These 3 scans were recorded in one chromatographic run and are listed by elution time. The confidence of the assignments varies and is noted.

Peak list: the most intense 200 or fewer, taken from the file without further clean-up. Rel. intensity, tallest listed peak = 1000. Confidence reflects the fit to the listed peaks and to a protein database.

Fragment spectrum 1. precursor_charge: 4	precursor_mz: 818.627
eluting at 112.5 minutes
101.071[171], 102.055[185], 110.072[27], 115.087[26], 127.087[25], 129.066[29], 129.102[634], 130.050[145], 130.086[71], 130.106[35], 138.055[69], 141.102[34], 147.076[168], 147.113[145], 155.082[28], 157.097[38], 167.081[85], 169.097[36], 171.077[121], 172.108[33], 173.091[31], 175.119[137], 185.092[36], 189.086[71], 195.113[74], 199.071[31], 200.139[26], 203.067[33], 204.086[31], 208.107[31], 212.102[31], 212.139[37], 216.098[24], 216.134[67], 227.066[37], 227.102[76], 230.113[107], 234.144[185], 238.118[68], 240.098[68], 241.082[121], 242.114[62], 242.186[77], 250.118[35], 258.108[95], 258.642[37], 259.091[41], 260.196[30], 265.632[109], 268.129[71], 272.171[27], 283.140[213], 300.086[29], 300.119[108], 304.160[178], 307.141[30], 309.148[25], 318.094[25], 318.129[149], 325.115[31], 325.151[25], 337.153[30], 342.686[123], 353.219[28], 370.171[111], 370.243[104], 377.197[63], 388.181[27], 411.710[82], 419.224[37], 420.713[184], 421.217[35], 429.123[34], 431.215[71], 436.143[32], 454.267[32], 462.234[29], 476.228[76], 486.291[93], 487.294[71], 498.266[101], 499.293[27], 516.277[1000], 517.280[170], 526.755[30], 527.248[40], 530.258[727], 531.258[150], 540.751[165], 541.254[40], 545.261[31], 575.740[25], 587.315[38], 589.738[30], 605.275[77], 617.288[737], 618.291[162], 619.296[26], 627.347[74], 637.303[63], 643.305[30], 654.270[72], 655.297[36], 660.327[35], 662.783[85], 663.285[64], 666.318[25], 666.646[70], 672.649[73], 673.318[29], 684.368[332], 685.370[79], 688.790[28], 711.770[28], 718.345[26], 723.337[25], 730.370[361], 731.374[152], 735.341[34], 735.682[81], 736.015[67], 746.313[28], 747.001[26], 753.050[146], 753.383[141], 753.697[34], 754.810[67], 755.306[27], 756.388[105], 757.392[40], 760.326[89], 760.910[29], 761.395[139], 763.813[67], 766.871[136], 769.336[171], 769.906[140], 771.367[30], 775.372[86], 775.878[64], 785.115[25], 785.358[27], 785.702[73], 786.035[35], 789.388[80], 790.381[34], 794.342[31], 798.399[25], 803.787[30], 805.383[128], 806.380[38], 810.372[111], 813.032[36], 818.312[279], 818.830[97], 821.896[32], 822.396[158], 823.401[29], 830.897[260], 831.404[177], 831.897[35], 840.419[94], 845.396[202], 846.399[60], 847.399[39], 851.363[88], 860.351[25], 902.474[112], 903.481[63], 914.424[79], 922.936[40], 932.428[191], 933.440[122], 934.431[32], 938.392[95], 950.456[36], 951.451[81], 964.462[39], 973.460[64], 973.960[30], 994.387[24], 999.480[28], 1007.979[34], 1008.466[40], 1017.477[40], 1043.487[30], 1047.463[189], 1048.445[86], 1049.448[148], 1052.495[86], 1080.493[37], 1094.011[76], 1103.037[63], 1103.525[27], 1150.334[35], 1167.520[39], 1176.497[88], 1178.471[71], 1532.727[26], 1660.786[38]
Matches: {"STELKTEIKEEEDQPSTSATQSS(+79.97)PAPGQSK at M+1": "very strong, 98%"}
Ions assigned: y1 = 147.11, y2 = 234.14, y4 = 419.22, y5 = 516.28, y5(2+) = 258.64, y6 = 587.32, y7 = 684.37, y7(2+) = 342.69, y8 = 851.36, y9 = 938.39, b2 = 189.09, b3 = 318.13, b4 = 431.22, b7 = 789.39, b8 = 902.47, b13 = 1532.73, b13(2+) = 766.87, b14 = 1660.79, b14(2+) = 830.90, b16(2+) = 922.94, b17(2+) = 973.46, b19(2+) = 1052.50, b20(2+) = 1103.04, b20(3+) = 735.68, y1-H2O = 129.10, y1-NH3 = 130.09, y2-H2O = 216.13, y3-NH3(2+) = 173.09, y5-H2O = 498.27, y8-H3PO4(2+) = 377.20, y9-H3PO4 = 840.42, y9-H3PO4(2+) = 420.71, y10-H2O = 1048.45, y11-NH3(2+) = 575.74, y22-NH3(2+) = 1176.50, b2-H2O = 171.08, b3-H2O = 300.12, b14-H2O(2+) = 821.90, b14-NH3(2+) = 822.40, b16-NH3(2+) = 914.42, b17-H2O(2+) = 964.46, b18-H2O(2+) = 1007.98, b18-NH3(2+) = 1008.47, b19-H2O(2+) = 1043.49, b20-H2O(2+) = 1094.01, internal PGQ = 283.14, internal PGQS = 370.17, internal SATQ = 388.18, imm(Q) = 101.07, imm(E) = 102.06, y1-H2O 13C = 130.11, y9-H3PO4(2+) 13C = 421.22, y5 13C = 517.28, y7 13C = 685.37, b20(3+) 13C = 736.02, b14(2+) 13C = 831.40, b8 13C = 903.48, b17(2+) 13C = 973.96, y10-H2O 13C = 1049.45

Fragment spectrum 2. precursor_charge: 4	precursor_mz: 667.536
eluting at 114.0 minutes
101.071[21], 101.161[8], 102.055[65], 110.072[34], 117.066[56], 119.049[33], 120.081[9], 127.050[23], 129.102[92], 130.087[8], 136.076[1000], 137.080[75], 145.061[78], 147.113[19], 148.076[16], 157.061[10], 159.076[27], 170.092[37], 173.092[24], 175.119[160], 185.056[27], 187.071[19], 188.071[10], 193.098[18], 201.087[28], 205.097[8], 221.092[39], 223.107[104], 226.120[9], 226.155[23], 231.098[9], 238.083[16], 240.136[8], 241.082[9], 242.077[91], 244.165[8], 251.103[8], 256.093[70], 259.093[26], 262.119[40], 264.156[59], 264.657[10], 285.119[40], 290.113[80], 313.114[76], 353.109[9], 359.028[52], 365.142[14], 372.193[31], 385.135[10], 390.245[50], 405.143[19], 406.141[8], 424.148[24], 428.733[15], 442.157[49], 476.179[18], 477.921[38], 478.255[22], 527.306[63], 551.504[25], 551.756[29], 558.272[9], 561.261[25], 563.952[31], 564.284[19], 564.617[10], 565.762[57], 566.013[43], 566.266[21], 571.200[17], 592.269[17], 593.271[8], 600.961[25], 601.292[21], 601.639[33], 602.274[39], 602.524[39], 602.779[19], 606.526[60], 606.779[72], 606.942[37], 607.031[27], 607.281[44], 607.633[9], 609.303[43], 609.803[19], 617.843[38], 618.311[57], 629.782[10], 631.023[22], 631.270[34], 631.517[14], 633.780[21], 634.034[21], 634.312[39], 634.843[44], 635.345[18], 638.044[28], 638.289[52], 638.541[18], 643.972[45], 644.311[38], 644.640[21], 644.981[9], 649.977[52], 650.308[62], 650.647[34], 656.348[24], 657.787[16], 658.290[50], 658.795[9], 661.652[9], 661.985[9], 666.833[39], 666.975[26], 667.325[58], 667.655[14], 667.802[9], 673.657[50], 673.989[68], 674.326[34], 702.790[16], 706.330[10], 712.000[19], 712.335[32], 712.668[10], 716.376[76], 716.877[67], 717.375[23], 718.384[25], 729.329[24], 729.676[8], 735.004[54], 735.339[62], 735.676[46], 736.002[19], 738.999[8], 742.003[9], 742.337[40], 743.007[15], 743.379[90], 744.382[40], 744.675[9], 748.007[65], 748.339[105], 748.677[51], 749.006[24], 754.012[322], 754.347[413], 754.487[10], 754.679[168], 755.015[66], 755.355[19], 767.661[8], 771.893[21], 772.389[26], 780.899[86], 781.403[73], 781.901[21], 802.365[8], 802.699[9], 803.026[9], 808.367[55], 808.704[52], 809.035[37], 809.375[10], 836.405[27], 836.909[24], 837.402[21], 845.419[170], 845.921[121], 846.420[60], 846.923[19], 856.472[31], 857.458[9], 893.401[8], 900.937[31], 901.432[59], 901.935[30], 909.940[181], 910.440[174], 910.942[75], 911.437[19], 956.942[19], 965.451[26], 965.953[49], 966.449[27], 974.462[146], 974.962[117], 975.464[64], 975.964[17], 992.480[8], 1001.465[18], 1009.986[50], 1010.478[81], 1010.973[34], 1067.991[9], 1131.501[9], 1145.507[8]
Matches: {"GSYGS(+79.97)DAEEEEYRQQLSEHSKR at M+2": "weak, 60%", "GS(+79.97)YGSDAEEEEYRQQLSEHSKR at M+2": "very weak, 30%", "GSY(+79.97)GSDAEEEEYRQQLSEHSKR at M+2": "very weak, 10%"}
Ions assigned under the best match: y1 = 175.12, y3 = 390.25, y4 = 527.31, y4(2+) = 264.16, y5 = 656.35, y6 = 743.38, y6(2+) = 372.19, y7(2+) = 428.73, y10(2+) = 634.84, y11(2+) = 716.38, y11(3+) = 477.92, y12(2+) = 780.90, y13(2+) = 845.42, y13(3+) = 563.95, y14(2+) = 909.94, y15(2+) = 974.46, y15(3+) = 649.98, y16(2+) = 1009.99, y16(3+) = 673.66, y17(3+) = 712.00, y18(3+) = 767.66, y20(4+) = 631.02, b2 = 145.06, b4 = 365.14, y12-H2O(2+) = 771.89, y12-NH3(2+) = 772.39, y14-H2O(2+) = 900.94, y14-NH3(2+) = 901.43, y15-H2O(2+) = 965.45, y15-NH3(2+) = 965.95, y16-NH3(2+) = 1001.47, b2-H2O = 127.05, b3-H2O = 290.11, a2 = 117.07, internal DA-CO = 159.08, internal AE-CO = 173.09, internal DA = 187.07, internal YG-CO = 193.10, internal AE = 201.09, internal YG = 221.09, internal SY-CO = 223.11, internal EE-CO = 231.10, internal EE-H2O = 241.08, internal SY = 251.10, internal EE = 259.09, imm(Q) = 101.07, imm(E) = 102.06, imm(H) = 110.07, imm(Y) = 136.08, imm(Y) 13C = 137.08, y4(2+) 13C = 264.66, y11(3+) 13C = 478.26, y13(3+) 13C = 564.28, y13(3+) 13C2 = 564.62, y20(4+) 13C = 631.27, y20(4+) 13C2 = 631.52, y10(2+) 13C = 635.35, y15(3+) 13C = 650.31, y15(3+) 13C2 = 650.65, y16(3+) 13C = 673.99, y16(3+) 13C2 = 674.33, y17(3+) 13C = 712.34, y17(3+) 13C2 = 712.67, y11(2+) 13C = 716.88, y11(2+) 13C2 = 717.38, y6 13C = 744.38, y12(2+) 13C = 781.40, y12(2+) 13C2 = 781.90, y13(2+) 13C = 845.92, y13(2+) 13C2 = 846.42, y13(2+) 13C3 = 846.92, y14-NH3(2+) 13C = 901.94, y14(2+) 13C = 910.44, y14(2+) 13C2 = 910.94, y14(2+) 13C3 = 911.44, y15-NH3(2+) 13C = 966.45, y15(2+) 13C = 974.96, y15(2+) 13C2 = 975.46, y15(2+) 13C3 = 975.96

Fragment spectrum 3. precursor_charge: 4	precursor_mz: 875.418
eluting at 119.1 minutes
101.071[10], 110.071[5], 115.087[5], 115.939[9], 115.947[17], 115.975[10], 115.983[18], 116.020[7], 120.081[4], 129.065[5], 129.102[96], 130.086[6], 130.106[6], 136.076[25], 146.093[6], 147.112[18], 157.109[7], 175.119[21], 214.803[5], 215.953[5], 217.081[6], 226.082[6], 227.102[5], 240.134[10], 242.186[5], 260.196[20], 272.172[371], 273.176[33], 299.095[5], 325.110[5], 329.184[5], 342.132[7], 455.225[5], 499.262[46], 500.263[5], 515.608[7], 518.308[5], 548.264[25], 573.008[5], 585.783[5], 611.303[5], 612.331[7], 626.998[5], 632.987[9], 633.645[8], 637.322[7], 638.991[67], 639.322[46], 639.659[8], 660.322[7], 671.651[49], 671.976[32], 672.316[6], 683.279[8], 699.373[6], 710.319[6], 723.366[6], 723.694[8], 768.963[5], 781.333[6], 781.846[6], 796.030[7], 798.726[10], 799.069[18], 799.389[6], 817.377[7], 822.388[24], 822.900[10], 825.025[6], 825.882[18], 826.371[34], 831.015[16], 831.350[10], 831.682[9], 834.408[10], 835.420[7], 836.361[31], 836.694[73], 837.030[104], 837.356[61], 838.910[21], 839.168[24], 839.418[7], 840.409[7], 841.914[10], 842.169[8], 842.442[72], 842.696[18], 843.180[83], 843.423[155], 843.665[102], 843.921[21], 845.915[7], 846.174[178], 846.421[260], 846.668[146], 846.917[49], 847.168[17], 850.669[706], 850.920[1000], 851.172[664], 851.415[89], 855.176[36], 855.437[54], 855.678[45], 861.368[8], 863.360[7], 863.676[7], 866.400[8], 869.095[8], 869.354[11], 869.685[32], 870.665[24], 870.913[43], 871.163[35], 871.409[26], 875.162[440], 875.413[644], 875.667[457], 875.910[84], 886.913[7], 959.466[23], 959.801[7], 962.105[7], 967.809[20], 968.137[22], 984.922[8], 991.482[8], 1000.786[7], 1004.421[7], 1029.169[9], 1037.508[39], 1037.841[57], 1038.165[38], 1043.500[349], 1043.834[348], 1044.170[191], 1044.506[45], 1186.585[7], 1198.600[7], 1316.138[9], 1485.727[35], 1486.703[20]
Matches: {"RVQDLSAGGQGSLTDSGPERRPEGPGAQAPSS(+79.97)PR at M+1": "weak, 55%"}
Ions assigned: y1 = 175.12, y2 = 272.17, y15(3+) = 548.26, y19(3+) = 671.65, b4 = 499.26, b6 = 699.37, b15 = 1485.73, b21(3+) = 723.37, b23(3+) = 798.73, b26(3+) = 869.10, b30(3+) = 991.48, y1-H2O = 157.11, b2-NH3(2+) = 120.08, prec-H3PO4(4+) = 850.67, prec-H2O(4+) = 870.67, prec-NH3(4+) = 870.91, prec(4+) = 875.16, internal LSAG = 329.18, imm(Q) = 101.07, y2 13C = 273.18, b4 13C = 500.26, b21(3+) 13C = 723.69, prec-H3PO4(4+) 13C = 850.92, prec-H3PO4(4+) 13C2 = 851.17, prec-NH3(4+) 13C = 871.16, prec-NH3(4+) 13C2 = 871.41, prec(4+) 13C = 875.41, prec(4+) 13C2 = 875.67, prec(4+) 13C3 = 875.91

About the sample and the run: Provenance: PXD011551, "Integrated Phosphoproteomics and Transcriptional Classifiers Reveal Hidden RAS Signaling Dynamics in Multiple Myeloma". This one is from Homo sapiens. Cells lysed in guanidine HCl, trypsin digested, desalted on C18, phosphopeptides enriched by Fe3+-IMAC; nanoLC 3.5 h gradient on C18, Q Exactive Plus, data-dependent HCD, label-free. The sample: health: multiple myeloma; strain: MM.1S; extract: phosphopeptide enrichment (Fe3+-IMAC). Digestion enzyme: trypsin. Spectra from Q Exactive Plus, fragmentation method HCD.